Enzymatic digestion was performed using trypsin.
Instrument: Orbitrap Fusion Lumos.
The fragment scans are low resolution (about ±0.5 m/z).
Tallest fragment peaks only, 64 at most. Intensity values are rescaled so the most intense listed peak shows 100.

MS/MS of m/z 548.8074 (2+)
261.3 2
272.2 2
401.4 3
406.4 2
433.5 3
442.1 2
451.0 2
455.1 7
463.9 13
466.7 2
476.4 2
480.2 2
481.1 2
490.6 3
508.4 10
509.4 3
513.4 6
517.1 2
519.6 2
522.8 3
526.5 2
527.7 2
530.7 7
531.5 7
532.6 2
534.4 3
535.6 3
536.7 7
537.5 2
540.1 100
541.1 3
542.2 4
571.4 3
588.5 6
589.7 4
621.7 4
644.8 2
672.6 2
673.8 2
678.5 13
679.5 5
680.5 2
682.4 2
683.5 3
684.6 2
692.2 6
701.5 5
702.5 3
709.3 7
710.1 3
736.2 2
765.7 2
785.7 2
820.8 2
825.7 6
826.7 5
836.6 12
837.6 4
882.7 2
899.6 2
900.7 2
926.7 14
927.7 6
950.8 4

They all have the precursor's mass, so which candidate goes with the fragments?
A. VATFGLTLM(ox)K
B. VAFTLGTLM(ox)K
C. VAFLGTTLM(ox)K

Candidate A. Series b and y, matched ions: 10 for A, 7 for B and 5 for C.

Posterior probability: 99%
Assignments: 401.4 b4-18; 463.9 y8^2; 476.4 b5; 508.4 y4; 509.4 y4 M+1; 540.1 precursor-18^2; 621.7 y5; 672.6 b7-18; 678.5 y6; 679.5 y6 M+1; 785.7 b8-18; 825.7 y7; 926.7 y8; 927.7 y8 M+1; 950.8 b9